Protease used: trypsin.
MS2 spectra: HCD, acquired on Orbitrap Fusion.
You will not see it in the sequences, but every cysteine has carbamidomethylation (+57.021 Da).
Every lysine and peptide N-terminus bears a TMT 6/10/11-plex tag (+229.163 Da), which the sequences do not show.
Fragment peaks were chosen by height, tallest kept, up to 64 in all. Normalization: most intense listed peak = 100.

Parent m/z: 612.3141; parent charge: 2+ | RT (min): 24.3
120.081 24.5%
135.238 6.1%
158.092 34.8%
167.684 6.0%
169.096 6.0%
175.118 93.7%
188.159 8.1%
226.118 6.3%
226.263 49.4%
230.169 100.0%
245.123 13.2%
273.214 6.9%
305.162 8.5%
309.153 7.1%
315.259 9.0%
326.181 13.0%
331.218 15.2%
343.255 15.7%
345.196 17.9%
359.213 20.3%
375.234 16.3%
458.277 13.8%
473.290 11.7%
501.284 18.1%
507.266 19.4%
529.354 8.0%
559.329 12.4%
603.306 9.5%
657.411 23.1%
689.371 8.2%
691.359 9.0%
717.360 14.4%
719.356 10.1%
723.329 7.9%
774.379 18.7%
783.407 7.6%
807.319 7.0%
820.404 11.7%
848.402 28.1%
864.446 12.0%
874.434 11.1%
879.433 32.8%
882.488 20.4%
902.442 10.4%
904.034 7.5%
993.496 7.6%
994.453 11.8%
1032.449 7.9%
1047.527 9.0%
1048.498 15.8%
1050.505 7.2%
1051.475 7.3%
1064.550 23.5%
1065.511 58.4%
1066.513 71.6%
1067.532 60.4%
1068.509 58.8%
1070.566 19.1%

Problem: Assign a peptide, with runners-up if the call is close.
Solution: DGVSEGQFR
Assignment confidence: 0.98

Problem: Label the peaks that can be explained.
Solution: 120.08 = immonium F, 158.09 = y(1)-NH3, 175.12 = y(1), 230.17 = intact tag, 305.16 = y(2)-NH3, 345.20 = b(1), 473.29 = a(3), 501.28 = b(3), 507.27 = y(4), 603.31 = precursor-H2O^2, 717.36 = b(5), 723.33 = y(6), 774.38 = b(6), 879.43 = y(8), 902.44 = b(7)

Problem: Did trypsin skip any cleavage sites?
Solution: None present.